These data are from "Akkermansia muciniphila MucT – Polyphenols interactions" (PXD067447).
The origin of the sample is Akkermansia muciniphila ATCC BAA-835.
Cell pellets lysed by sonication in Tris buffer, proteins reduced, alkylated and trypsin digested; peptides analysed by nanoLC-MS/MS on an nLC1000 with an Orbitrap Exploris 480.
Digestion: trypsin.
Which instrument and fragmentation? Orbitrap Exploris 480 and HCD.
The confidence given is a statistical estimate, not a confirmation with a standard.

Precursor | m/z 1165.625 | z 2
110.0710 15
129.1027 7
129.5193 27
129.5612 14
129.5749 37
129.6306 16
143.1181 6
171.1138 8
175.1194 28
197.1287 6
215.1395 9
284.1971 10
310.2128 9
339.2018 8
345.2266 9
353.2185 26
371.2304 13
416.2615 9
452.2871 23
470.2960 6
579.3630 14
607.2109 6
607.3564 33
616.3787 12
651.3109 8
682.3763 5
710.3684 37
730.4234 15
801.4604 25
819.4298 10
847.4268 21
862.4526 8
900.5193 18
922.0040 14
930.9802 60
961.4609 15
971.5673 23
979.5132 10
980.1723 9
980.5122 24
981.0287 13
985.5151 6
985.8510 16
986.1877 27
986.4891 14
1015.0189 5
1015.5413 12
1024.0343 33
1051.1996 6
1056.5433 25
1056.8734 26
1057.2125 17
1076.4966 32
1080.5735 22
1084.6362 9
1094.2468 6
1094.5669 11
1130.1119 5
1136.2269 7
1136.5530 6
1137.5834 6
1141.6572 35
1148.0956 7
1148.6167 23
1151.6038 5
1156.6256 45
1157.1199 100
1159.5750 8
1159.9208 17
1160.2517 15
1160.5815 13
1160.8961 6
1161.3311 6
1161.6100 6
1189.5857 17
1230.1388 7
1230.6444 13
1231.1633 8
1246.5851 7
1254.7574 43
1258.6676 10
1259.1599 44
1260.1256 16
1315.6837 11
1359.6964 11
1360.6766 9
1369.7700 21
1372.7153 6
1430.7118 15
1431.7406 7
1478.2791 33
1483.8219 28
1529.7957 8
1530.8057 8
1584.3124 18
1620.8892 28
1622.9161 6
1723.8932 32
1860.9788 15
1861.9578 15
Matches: {"AVISVHCHNDLGLAVANSLAAVR": "99%"}
Modified residues: none; Molecular formula: C100H168N32O30S; Calculated monoisotopic mass: 2329.2325 Da; Explained intensity: 59%; Bond coverage: 20 of 22; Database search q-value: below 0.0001; Species: Akkermansia muciniphila; Residues whose order the peaks leave open: S18-L19, A21-V22
Peak identities: 110.0710 -> imm(H), 143.1181 -> a2, 171.1138 -> b2, 175.1194 -> y1, 284.1971 -> b3, 345.2266 -> y3, 353.2185 -> b4-18, 371.2304 -> b4, 416.2615 -> y4, 452.2871 -> b5-18, 470.2960 -> b5, 579.3630 -> a6, 607.3564 -> b6, 616.3787 -> y6, 682.3763 -> a7, 710.3684 -> b7, 730.4234 -> y7, 801.4604 -> y8, 819.4298 -> a8, 847.4268 -> b8, 862.4526 -> y17^2+, 900.5193 -> y9, 930.9802 -> y18^2+, 961.4609 -> b9, 971.5673 -> y10, 980.5122 -> y19^2+, 1015.0189 -> y20-18^2+, 1024.0343 -> y20^2+, 1076.4966 -> b10, 1080.5735 -> y21^2+, 1084.6362 -> y11, 1130.1119 -> y22^2+, 1141.6572 -> y12, 1156.6256 -> parent-18^2+, 1157.1199 -> parent-17^2+, 1189.5857 -> b11, 1246.5851 -> b12, 1254.7574 -> y13, 1359.6964 -> b13, 1369.7700 -> y14, 1430.7118 -> b14, 1483.8219 -> y15, 1529.7957 -> b15, 1530.8057 -> b15 iso1, 1620.8892 -> y16, 1723.8932 -> y17, 1860.9788 -> y18